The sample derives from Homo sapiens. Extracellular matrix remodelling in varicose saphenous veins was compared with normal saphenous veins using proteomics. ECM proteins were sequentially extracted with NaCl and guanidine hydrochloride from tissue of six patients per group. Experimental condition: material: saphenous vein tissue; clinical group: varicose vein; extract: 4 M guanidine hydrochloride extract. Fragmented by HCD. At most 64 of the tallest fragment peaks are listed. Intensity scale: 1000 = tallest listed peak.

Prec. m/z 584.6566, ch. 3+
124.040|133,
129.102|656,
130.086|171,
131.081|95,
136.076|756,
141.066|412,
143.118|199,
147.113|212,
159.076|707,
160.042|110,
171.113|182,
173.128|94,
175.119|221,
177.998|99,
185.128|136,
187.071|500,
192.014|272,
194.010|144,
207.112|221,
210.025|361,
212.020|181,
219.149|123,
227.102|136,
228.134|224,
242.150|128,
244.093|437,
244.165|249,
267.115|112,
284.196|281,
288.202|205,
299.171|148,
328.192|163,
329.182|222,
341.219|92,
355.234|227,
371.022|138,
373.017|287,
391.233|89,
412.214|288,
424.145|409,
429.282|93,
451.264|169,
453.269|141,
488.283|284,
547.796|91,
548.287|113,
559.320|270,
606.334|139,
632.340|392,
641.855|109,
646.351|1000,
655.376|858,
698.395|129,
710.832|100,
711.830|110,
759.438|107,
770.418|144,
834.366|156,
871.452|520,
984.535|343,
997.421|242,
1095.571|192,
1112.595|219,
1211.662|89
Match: GEGLLAVQITDPEGKPK, 99%
Modified residues: none
Elemental formula: C77H130N20O26
Mass error: +0.8 ppm
Intensity explained: 43%
Cleavages seen: 12 of 16
Protein: Filamin-A (FLNA, P21333)
Location: 1576-1592
Protein's organism: Homo sapiens
Precursor neutral mass: 1750.948 Da
Stretches of unproven order: G1-E2, T10-D11, P12-E13, G14-K15
Identified fragments: [(147.11, "y1"), (244.17, "y2"), (429.28, "y4"), (655.38, "y6"), (328.19, "y6++"), (871.45, "y8"), (984.54, "y9"), (1112.60, "y10"), (1211.66, "y11"), (606.33, "y11++"), (641.86, "y12++"), (698.40, "y13++"), (187.07, "b2"), (244.09, "b3"), (129.10, "y1-H2O"), (130.09, "y1-NH3"), (355.23, "y3-NH3"), (1095.57, "y10-NH3"), (547.80, "y10-H2O++"), (548.29, "y10-NH3++"), (159.08, "a2"), (284.20, "internal GLL"), (299.17, "internal AVQ"), (341.22, "internal VQI")]